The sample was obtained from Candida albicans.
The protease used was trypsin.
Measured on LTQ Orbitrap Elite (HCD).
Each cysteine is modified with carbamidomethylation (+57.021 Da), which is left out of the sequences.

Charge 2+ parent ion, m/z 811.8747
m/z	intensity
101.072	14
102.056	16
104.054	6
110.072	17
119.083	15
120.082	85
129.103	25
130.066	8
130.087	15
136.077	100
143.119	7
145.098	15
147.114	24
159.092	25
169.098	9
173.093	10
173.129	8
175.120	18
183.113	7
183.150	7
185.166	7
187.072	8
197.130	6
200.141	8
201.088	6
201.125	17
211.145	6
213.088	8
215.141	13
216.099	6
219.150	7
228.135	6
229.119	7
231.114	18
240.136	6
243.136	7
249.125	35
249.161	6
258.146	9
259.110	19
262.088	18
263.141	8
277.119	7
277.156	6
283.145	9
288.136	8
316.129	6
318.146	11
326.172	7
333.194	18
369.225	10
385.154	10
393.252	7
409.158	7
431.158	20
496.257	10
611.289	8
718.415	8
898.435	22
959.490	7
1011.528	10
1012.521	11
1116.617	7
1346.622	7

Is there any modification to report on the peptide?
The answer is no.

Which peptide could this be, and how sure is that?
EFGDYLSSIDYWK
ID confidence: 0.99
Lower-ranked matches: none

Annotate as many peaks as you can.
147.114 = y1; 333.194 = y2; 496.257 = y3; 611.289 = y4; 898.435 = y7; 1011.528 = y8; 1346.622 = y11; 277.119 = b2; 129.103 = y1-H2O; 130.087 = y1-NH3; 259.110 = b2-H2O; 316.129 = b3-H2O; 431.158 = b4-H2O; 102.056 = a1; 249.125 = a2; 173.129 = LS-CO internal; 183.113 = LS-H2O internal; 201.125 = LS internal; 229.119 = ID internal; 249.161 = YL-CO internal; 277.156 = YL internal; 120.082 = immonium F; 136.077 = immonium Y; 159.092 = immonium W

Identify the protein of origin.
Nucleocytoplasmic transporter (CAALFM_C405180CA, A0A1D8PM92), residues 1190 to 1202.